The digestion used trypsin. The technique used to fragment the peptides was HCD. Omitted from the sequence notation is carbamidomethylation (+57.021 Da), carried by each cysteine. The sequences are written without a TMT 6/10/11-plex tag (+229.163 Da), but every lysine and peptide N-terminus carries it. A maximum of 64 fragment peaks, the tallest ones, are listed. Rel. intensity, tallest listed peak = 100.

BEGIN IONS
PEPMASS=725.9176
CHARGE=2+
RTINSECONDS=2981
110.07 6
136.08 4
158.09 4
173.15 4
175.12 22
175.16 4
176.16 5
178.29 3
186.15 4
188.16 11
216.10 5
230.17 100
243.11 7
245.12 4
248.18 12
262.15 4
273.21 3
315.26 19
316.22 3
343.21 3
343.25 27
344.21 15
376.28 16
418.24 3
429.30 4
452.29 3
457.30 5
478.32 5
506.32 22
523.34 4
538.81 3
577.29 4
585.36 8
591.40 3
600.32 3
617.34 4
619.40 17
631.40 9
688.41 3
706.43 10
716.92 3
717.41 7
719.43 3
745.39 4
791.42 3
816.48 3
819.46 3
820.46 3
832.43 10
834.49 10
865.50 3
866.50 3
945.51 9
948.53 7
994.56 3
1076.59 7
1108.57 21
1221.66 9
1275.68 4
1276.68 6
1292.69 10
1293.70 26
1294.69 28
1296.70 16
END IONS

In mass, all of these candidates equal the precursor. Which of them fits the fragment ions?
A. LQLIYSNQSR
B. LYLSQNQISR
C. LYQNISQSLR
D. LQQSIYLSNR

Candidate B. The b and y ions that match come to 4 for A, 14 for B, 7 for C and 3 for D.

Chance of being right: 99%
Ions assigned: Imm-Y = 136.08, y1-NH3 = 158.09, y1 = 175.12, whole tag = 230.17, y2-NH3 = 245.12, y2 = 262.15, a1 = 315.26, b1 = 343.25, a2 = 478.32, b2 = 506.32, a3 = 591.40, y5 = 617.34, b3 = 619.40, b4 = 706.43, y6 = 745.39, b5-H2O = 816.48, y7 = 832.43, b5 = 834.49, y8 = 945.51, b6 = 948.53, b7 = 1076.59, y9 = 1108.57